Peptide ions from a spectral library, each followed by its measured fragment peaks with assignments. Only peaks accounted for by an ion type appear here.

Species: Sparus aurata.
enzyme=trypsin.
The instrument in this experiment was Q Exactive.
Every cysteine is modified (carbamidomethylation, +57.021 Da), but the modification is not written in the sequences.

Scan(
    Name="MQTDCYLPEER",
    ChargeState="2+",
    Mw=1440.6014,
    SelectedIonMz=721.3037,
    peaks={
    1182.50: (711, "y9"),
    1081.46: (276, "y8"),
    966.43: (328, "y7"),
    806.40: (233, "y6"),
    643.34: (310, "y5"),
    530.25: (999, "y4"),
    513.23: (150, "y4-NH3"),
    304.16: (296, "y2"),
    260.10: (480, "b2"),
    243.08: (199, "b2-NH3"),
    227.10: (84, "int(PE)"),
    175.12: (455, "y1"),
    136.07: (291, "Imm-Y"),
    133.04: (147, "Imm-C(cam)"),
    104.05: (899, "Imm-M"),
    102.05: (101, "Imm-E"),
    101.07: (205, "Imm-Q")
}
)
Confidence: fairly confident, 90%

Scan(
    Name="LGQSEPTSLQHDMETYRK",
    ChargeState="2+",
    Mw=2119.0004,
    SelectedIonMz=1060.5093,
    peaks={
    1821.82: (132, "y15"),
    1605.76: (999, "y13"),
    1407.66: (260, "y11"),
    1320.64: (181, "y10"),
    1207.55: (228, "y9"),
    1079.49: (395, "y8"),
    1051.99: (399, "precursor-NH3²⁺"),
    1051.50: (204, "precursor-H2O²⁺"),
    942.44: (163, "y7"),
    827.40: (200, "y6"),
    803.38: (564, "y13²⁺"),
    567.33: (161, "y4"),
    497.23: (137, "b5-H2O"),
    466.28: (142, "y3"),
    299.17: (126, "b3"),
    147.11: (124, "y1")
}
)
Confidence: confident, 99%

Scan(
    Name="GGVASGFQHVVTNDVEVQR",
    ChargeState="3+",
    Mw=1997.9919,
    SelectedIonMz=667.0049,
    peaks={
    1295.67: (189, "y11"),
    1158.61: (460, "y10"),
    1059.54: (999, "y9"),
    960.47: (670, "y8"),
    893.95: (442, "y16²⁺ M+1"),
    893.44: (350, "y16²⁺"),
    884.94: (135, "y16-NH3²⁺"),
    857.93: (341, "y15²⁺"),
    814.42: (148, "y14²⁺"),
    790.37: (126, "b16-H2O²⁺"),
    745.38: (214, "y6"),
    648.34: (163, "y11²⁺"),
    630.35: (436, "y5"),
    531.29: (352, "y4"),
    402.24: (234, "y3"),
    344.14: (184, "int(DVE)"),
    285.15: (133, "b4"),
    237.13: (131, "int(HV)"),
    229.12: (318, "int(VE)"),
    228.13: (187, "int(VQ)"),
    214.12: (811, "b3"),
    201.12: (845, "int(VT)"),
    186.12: (149, "a3"),
    183.11: (219, "int(VT-H2O)"),
    175.12: (362, "y1")
}
)
Confidence: confident, 99%